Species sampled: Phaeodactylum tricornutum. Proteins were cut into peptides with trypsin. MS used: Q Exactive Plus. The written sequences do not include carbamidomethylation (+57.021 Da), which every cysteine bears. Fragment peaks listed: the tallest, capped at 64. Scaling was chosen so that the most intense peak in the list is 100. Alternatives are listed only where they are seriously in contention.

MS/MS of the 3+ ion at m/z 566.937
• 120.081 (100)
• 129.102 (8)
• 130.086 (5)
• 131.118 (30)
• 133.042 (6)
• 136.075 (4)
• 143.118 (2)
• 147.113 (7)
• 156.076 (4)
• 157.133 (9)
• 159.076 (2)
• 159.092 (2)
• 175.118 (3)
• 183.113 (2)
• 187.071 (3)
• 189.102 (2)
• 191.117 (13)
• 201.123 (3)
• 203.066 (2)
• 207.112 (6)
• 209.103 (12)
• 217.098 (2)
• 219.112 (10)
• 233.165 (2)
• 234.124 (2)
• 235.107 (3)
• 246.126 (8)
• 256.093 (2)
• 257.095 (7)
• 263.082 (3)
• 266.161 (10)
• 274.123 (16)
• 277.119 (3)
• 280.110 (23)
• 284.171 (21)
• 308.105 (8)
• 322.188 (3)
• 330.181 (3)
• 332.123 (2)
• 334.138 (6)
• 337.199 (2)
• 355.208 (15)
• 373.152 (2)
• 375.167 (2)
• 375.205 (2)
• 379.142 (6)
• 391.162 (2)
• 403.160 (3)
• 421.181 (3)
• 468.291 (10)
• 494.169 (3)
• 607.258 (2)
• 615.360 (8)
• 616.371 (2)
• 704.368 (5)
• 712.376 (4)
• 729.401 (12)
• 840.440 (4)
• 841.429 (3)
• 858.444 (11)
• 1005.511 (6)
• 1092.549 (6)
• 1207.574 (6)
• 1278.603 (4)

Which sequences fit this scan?
1. LCFADSFENFLAHK (prob. 99%)

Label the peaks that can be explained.
147.11 y(1); 284.17 y(2); 355.21 y(3); 468.29 y(4); 615.36 y(5); 729.40 y(6); 858.44 y(7); 1005.51 y(8); 1092.55 y(9); 1207.57 y(10); 1278.60 y(11); 274.12 b(2); 607.26 b(5); 129.10 y(1)-H2O; 130.09 y(1)-NH3; 266.16 y(2)-H2O; 337.20 y(3)-H2O; 712.38 y(6)-NH3; 840.44 y(7)-H2O; 841.43 y(7)-NH3; 246.13 a(2); 159.08 int AD-CO; 187.07 int AD; 191.12 int FA-CO; 203.07 int DS; 207.11 int SF-CO; 209.10 int AH; 217.10 int SF-H2O; 219.11 int FA; 235.11 int SF; 277.12 int FE; 280.11 int CF-CO; 308.11 int CF; 322.19 int LAH; 334.14 int FAD; 373.15 int FEN-H2O; 379.14 int CFA; 391.16 int FEN; 494.17 int CFAD; 120.08 immonium F; 133.04 immonium C(cam)

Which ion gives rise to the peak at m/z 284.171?
m/z: 284.171 | Ion: y(2) | Description: the last 2 residues (HK), charge 1+

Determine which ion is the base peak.
The ion immonium F accounts for m/z 120.081: the immonium ion of phenylalanine.

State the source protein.
2-oxoglutarate dehydrogenase, mitochondrial (PTTT1_LOCUS17809, A0A8J9X2L8), residues 283 to 296.